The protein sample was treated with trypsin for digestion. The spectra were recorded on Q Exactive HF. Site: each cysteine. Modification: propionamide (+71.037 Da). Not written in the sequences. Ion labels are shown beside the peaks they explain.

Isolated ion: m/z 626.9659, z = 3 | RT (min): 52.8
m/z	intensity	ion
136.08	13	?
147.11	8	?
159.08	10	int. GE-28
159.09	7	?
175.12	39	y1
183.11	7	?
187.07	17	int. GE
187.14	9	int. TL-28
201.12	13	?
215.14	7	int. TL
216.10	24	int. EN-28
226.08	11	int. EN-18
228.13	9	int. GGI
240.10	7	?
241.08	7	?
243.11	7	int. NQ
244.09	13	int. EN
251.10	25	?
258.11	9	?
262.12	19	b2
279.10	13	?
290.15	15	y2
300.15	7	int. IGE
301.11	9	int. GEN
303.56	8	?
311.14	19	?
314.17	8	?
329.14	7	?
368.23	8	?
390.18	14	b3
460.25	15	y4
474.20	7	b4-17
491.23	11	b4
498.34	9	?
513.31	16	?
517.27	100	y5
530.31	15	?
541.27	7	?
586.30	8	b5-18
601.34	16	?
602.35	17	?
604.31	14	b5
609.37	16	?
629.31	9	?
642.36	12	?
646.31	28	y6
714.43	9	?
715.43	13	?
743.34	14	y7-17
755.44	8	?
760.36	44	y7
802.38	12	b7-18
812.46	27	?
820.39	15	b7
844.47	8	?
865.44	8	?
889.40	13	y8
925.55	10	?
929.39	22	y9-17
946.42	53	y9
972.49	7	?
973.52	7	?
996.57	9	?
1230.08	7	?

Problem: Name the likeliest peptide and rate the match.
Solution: FNQTLTDIGENEGGIDR
Estimated probability: 99%

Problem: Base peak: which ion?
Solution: m/z 517.27: y5, the last 5 residues (GGIDR), charge 1+.

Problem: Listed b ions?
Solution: b2, b3, b4, b5 and b7.

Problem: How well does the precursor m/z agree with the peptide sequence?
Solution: Compared with the calculated m/z (626.9658), the error amounts to +0.2 ppm.